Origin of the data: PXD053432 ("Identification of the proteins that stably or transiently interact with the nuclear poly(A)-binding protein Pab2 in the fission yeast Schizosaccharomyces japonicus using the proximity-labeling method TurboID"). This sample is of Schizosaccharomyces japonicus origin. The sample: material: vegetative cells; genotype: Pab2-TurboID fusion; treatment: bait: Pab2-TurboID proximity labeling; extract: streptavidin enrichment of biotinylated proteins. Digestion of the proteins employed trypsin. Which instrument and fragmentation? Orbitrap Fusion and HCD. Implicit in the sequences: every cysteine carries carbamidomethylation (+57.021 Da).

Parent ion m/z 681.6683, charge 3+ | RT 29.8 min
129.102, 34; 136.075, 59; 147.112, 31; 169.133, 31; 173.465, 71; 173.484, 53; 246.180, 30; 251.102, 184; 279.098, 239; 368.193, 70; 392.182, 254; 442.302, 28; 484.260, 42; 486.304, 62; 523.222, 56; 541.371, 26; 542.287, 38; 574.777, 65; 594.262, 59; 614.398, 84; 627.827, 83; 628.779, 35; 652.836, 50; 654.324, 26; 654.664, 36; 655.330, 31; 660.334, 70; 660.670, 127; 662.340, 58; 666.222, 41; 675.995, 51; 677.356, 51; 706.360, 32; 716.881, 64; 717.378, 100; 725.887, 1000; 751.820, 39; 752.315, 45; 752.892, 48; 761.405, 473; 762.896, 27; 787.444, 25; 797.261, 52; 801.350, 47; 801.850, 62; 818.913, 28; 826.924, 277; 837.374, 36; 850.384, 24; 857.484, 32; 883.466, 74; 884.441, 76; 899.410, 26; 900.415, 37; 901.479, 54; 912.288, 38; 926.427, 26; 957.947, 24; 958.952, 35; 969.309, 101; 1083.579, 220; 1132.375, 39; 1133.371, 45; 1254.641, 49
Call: KM[Oxidation]EDLSPSTHNMDVPVVK
Confidence: 0.90
Modified residues: oxidation on M2; Precursor mass error: +0.9 ppm; Cleavages seen: 9 of 17; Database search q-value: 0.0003; Protein's organism: Schizosaccharomyces japonicus; Order not fixed by the main ion series: E3-S6, P7-H10, M12-D13, P15-V16
Fragment matches:
147.112: y1+
246.180: y2+
442.302: y4+
541.371: y5+
787.444: y7+
901.479: y8+
662.340: y12++
884.441: y16++
957.947: y17++
628.779: b11++
751.820: b13++
801.350: b14++
899.410: b16++
129.102: y1-H2O+
883.466: y8-H2O+
660.334: p-CH4SO+++
675.995: p-NH3+++
660.670: p-CH4SO+++ isotope
752.315: b13++ isotope
801.850: b14++ isotope
Probable second peptide in the scan: DYLMAPVGNPEGADKPNKK, 3+, precursor 682.01. Ions: b2+ 279.098, b3+ 392.182, y4+ 486.304, b4+ 523.222, b5+ 594.262, y5+ 614.398, y8+ 857.484, y10+ 1083.579, y12+ 1254.641